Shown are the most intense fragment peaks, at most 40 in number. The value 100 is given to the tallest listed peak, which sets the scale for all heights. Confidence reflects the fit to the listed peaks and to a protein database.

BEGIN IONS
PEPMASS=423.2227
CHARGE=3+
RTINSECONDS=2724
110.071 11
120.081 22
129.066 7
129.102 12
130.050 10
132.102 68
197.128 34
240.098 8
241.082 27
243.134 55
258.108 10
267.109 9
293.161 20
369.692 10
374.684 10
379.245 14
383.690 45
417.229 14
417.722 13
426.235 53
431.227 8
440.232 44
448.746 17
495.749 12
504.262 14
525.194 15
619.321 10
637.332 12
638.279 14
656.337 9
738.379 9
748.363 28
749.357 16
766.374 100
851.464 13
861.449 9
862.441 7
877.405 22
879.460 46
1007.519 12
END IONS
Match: KLHEEEIQEL (prob. 0.99)
Modifications: none | Share of listed intensity explained: 65% | Bond coverage: 6 of 9 | Species: Homo sapiens
What each peak is: 132.102 = y1+ | 379.245 = b3+ | 637.332 = b5+ | 766.374 = b6+ | 383.690 = b6++ | 879.460 = b7+ | 440.232 = b7++ | 1007.519 = b8+ | 504.262 = b8++ | 243.134 = y2-H2O+ | 619.321 = b5-H2O+ | 748.363 = b6-H2O+ | 374.684 = b6-H2O++ | 861.449 = b7-H2O+ | 431.227 = b7-H2O++ | 495.749 = b8-NH3++ | 738.379 = a6+ | 851.464 = a7+ | 240.098 = internal-QE-H2O | 258.108 = internal-QE | 267.109 = internal-HE | 525.194 = internal-HEEE | 110.071 = immonium H

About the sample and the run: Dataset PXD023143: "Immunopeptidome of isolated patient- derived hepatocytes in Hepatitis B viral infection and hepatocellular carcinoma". Taxonomy: Homo sapiens. Sample details: extract: HLA-I bound peptides (immunoprecipitation). Data were acquired on peptides that had not been treated with a protease. The mass spectrometer used was Orbitrap Fusion Lumos, with HCD as the fragmentation method.